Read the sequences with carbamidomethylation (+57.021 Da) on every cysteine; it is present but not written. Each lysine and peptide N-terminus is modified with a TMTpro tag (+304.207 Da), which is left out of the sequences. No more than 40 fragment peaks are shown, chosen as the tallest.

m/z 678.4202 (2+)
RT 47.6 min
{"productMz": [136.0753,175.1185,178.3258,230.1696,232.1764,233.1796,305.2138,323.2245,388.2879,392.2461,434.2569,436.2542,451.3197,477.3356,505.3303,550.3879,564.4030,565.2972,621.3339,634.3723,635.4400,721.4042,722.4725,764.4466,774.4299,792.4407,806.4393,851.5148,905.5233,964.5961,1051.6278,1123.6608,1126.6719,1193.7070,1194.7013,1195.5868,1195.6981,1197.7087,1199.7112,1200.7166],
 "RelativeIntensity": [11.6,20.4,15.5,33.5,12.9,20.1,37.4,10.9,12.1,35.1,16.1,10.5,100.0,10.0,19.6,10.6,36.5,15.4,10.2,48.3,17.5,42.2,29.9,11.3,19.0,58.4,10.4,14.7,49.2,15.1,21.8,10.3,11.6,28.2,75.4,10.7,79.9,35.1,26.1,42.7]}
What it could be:
* SLESALK (prob. 99%)
Mods: only the fixed ones
Explained intensity: 50%
Cleavages seen: 6 of 6
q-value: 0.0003
Protein: Actin-related protein 2/3 complex subunit 1B (ARPC1B, O15143)
Protein positions: 361-367
Order not shown by the fragments: none
Fragment assignments:
451.3197  y1
792.4407  b5
905.5233  b6
634.3723  b3
721.4042  b4
305.2138  cleaved tag
564.4030  y2
392.2461  b1
722.4725  y4
505.3303  b2
774.4299  b5-H2O
635.4400  y3
964.5961  y6
851.5148  y5
764.4466  a5
477.3356  a2

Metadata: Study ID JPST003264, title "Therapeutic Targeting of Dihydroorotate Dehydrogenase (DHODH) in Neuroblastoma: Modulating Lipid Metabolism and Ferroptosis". Material from Homo sapiens was analysed. Experimental condition: strain: SK-N-BE(2)C; material: cells; medium: DMEM with 10% fetal bovine serum; mixed conditions: Regorafenib vs DMSO vehicle, DHODH shRNA knockdown vs LacZ control; fraction: fraction 7. Digestion enzyme: trypsin. Acquired on Orbitrap Fusion Lumos with HCD.